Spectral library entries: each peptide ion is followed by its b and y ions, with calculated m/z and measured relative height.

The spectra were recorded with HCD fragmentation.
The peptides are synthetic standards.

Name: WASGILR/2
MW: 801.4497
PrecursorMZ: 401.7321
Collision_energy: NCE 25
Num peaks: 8
175.119 55 y1
258.124 154 b2
288.203 41 y2
345.156 21 b3
401.287 29 y3
458.309 190 y4
545.341 999 y5
616.378 759 y6

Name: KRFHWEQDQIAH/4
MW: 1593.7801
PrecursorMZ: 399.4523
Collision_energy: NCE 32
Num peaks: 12
156.077 999 y1
227.114 457 y2
285.169 86 b4²⁺
285.203 36 b2
340.198 112 y3
378.209 127 b5²⁺
442.730 150 b6²⁺
506.759 68 b7²⁺
564.273 100 b8²⁺
569.331 167 b4
755.410 50 b5
884.453 44 b6

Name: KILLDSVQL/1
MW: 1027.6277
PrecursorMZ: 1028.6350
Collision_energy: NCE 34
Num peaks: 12
242.186 171 b2
260.160 389 y2
355.270 500 b3
359.229 55 y3
446.261 28 y4
468.354 570 b4
583.381 882 b5
670.413 462 b6
674.372 70 y6
769.482 999 b7
787.456 55 y7
897.540 464 b8

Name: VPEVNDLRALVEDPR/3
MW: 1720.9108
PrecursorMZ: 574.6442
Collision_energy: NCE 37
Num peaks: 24
175.119 108 y1
197.128 26 b2
272.172 999 y2
308.158 3 y5²⁺
326.171 45 b3
387.199 1 y3
425.239 4 b4
462.251 2 b8²⁺
497.769 3 b9²⁺
516.241 1 y4
534.812 8 y9²⁺
554.311 13 b10²⁺
615.310 4 y5
649.347 3 y11²⁺
654.309 4 b6
698.881 8 y12²⁺
725.880 2 b13²⁺
728.394 3 y6
763.402 11 y13²⁺
811.928 5 y14²⁺
955.532 2 y8
994.532 1 b9
1107.616 6 b10
1183.643 4 y10

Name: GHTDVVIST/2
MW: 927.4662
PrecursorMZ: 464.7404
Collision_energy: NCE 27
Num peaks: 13
120.066 270 y1
195.088 90 b2
207.098 522 y2
296.135 33 b3
305.153 30 b6²⁺
320.182 25 y3
361.695 21 b7²⁺
405.211 28 b8²⁺
411.162 63 b4
510.231 360 b5
609.299 999 b6
722.383 502 b7
809.415 86 b8

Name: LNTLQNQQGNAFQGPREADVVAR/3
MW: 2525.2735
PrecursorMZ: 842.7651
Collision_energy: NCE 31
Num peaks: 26
175.119 86 y1
228.134 254 b2
329.182 394 b3
345.224 20 y3
442.266 46 b4
444.293 298 y4
506.780 34 y9²⁺
535.291 124 y10²⁺
570.325 32 b5
599.320 78 y11²⁺
630.357 30 y6
672.855 100 y12²⁺
708.373 119 y13²⁺
765.395 97 y14²⁺
793.905 688 y15²⁺
812.426 29 b7
857.935 537 y16²⁺
921.964 403 y17²⁺
940.485 15 b8
978.985 999 y18²⁺
984.488 31 b18²⁺
1043.015 719 y19²⁺
1091.535 36 b20²⁺
1099.557 200 y20²⁺
1150.081 123 y21²⁺
1207.102 18 y22²⁺

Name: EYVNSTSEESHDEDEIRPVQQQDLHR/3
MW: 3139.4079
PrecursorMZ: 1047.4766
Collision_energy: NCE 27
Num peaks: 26
175.119 232 y1
293.113 714 b2
392.182 156 b3
425.262 376 y3
506.225 96 b4
560.797 78 y9²⁺
593.257 137 b5
638.847 89 y10²⁺
695.389 411 y11²⁺
759.910 557 y12²⁺
817.424 172 y13²⁺
881.945 329 y14²⁺
939.459 211 y15²⁺
1010.922 77 b17²⁺
1051.504 649 y17²⁺
1116.025 528 y18²⁺
1120.586 94 y9
1180.547 226 y19²⁺
1224.063 998 y20²⁺
1274.587 685 y21²⁺
1318.103 556 y22²⁺
1358.584 252 b23²⁺
1375.124 999 y23²⁺
1424.658 187 y24²⁺
1483.655 76 b25²⁺
1622.609 94 b14